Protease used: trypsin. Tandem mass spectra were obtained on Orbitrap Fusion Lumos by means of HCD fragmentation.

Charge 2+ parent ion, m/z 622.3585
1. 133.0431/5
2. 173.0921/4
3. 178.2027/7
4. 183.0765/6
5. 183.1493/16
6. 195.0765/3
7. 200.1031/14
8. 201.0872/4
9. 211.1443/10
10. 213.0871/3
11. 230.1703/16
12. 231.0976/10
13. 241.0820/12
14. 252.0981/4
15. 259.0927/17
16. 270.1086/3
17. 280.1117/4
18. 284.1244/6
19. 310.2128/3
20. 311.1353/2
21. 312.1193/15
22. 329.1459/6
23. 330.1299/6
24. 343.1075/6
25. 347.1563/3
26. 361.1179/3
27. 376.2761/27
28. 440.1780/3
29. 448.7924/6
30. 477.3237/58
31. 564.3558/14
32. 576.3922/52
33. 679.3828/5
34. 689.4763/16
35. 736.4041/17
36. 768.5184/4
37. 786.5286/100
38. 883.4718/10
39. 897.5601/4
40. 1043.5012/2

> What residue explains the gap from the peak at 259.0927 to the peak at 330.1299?
The residue mass of alanine (A) is 71.0371, which matches the gap of 71.0372.

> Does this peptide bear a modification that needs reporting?
Yes; a TMT 6/10/11-plex tag on K9.

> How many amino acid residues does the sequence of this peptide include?
Residue count: 9.

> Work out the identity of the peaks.
786.53: y5; 477.32: y2; 576.39: y3; 376.28: y1; 259.09: b2; 183.15: int(PI-CO); 689.48: y4; 230.17: tag ion; 312.12: b3-H2O; 200.10: int(AQ); 241.08: b2-H2O; 211.14: int(PI); 231.10: a2; 183.08: int(EA-H2O); 330.13: b3; 448.79: y6-H2O++; 329.15: int(EAQ); 201.09: int(EA); 173.09: int(EA-CO); 897.56: y6-NH3; 768.52: y5-H2O; 310.21: int(PIV); 440.18: b4-H2O; 311.14: int(EAQ-H2O)

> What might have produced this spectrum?
EEAQPIVTK[TMT6plex]
Est. probability: 99%
Next best: none close

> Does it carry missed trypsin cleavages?
None present.

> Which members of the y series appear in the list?
y1, y2, y3, y4 and y5.

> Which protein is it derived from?
Heterogeneous nuclear ribonucleoprotein U-like protein 2 (Hnrnpul2, Q00PI9), residues 614 to 622; number of other genes with the same peptide: 1.

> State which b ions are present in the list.
b2 and b3.